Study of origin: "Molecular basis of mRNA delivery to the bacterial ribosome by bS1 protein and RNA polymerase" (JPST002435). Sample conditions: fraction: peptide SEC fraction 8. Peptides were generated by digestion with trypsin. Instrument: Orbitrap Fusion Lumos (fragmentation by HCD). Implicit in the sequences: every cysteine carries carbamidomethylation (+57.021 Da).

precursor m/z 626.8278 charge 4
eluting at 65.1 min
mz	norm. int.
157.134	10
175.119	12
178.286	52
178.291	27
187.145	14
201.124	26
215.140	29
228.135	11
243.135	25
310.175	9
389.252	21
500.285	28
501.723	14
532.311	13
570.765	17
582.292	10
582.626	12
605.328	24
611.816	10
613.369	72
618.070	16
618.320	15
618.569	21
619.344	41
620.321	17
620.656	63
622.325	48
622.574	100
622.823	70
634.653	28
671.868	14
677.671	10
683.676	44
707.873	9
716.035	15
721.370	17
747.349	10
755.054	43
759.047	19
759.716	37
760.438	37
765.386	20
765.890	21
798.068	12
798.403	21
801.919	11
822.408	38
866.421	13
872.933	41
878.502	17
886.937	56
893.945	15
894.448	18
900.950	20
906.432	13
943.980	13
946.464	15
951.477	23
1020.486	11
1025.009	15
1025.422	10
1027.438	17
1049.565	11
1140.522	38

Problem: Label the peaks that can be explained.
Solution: 175.119 [y1] | 389.252 [y3] | 532.311 [y4] | 619.344 [y5] | 310.175 [y5 2+] | 1049.565 [y9] | 707.873 [y12 2+] | 765.386 [y13 2+] | 822.408 [y14 2+] | 872.933 [y15 2+] | 582.292 [y15 3+] | 946.464 [y16 2+] | 500.285 [b4] | 613.369 [b5] | 760.438 [b6] | 886.937 [b15 2+] | 622.325 [p-H2O 4+] | 622.574 [p-NH3 4+] | 582.626 [y15 3+ iso1] | 622.823 [p-NH3 4+ iso1] | 765.890 [y13 2+ iso1]

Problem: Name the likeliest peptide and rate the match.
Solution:
1. RIETLFTNDLDHGPYISE[Methyl]TLR (probable)

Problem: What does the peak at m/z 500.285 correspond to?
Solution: Identity of m/z 500.285: b4 - the first 4 residues (RIET), charge 1+.

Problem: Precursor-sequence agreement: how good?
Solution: Expected m/z 626.8250; deviation +4.5 ppm.